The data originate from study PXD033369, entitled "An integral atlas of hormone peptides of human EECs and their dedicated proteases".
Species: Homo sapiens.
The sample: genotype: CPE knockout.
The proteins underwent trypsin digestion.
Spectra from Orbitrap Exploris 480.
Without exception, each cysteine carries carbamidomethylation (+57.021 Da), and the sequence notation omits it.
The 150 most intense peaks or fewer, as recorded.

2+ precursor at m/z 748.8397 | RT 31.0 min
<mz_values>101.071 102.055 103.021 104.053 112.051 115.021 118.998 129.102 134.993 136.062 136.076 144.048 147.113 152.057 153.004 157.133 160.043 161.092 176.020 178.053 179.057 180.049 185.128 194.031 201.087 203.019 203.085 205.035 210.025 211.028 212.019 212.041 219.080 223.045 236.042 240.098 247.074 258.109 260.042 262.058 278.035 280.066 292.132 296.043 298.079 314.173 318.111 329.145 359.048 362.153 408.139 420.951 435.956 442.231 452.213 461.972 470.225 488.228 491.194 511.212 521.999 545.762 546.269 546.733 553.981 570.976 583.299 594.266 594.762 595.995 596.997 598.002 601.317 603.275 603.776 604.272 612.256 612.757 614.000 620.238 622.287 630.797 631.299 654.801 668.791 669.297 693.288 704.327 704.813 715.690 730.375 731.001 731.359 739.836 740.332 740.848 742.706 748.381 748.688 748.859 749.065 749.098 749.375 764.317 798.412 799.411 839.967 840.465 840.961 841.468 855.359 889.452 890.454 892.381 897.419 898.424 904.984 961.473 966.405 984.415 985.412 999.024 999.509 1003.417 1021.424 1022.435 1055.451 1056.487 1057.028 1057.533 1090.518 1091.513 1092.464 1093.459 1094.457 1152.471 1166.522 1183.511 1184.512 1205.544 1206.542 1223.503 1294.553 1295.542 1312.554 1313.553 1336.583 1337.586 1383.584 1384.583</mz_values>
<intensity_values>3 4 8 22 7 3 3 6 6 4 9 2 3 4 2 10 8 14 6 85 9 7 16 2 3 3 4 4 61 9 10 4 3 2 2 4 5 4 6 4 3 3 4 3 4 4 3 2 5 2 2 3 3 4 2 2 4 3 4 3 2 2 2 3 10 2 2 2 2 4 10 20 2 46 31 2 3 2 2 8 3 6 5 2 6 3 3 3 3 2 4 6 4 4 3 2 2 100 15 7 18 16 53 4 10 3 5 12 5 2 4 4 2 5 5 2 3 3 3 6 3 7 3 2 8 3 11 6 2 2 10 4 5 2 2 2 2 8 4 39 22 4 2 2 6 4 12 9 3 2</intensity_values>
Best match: LAEQAERYEDMAA
Confidence: 99%
Modified residues: none
Formula: C62H97N17O24S
Calculated mass: 1495.6613 Da
Error: +2.4 ppm
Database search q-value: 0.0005
From protein: 14-3-3 protein sigma (SFN, P31947)
Residues: 12-24
Protein's organism: Homo sapiens
Measured neutral mass: 1495.665 Da
Specificity: one end was not made by the enzyme
Peak labels: 101.071 = immonium Q, 102.055 = immonium E, 104.053 = immonium M, 136.076 = immonium Y, 157.133 = a2+, 161.092 = y2+, 185.128 = b2+, 292.132 = y3+, 314.173 = b3+, 318.111 = internal-DMA, 329.145 = internal-AEQ, 408.139 = internal-YED, 442.231 = b4+, 545.762 = b9++, 546.269 = b9++ M+1, 594.266 = b10-H2O++, 594.762 = b10-H2O++ M+1, 603.275 = b10++, 603.776 = b10++ M+1, 668.791 = b11++, 669.297 = b11++ M+1, 739.836 = prec-H2O++, 740.332 = prec-H2O++ M+1, 798.412 = b7+, 799.411 = b7+ M+1, 855.359 = y7+, 961.473 = b8+, 966.405 = y8-H2O+, 984.415 = y8+, 985.412 = y8+ M+1, 1055.451 = y9+, 1090.518 = b9+, 1091.513 = b9+ M+1, 1183.511 = y10+, 1184.512 = y10+ M+1, 1205.544 = b10+, 1206.542 = b10+ M+1, 1294.553 = y11-H2O+, 1312.554 = y11+, 1313.553 = y11+ M+1, 1336.583 = b11+, 1337.586 = b11+ M+1, 1383.584 = y12+, 1384.583 = y12+ M+1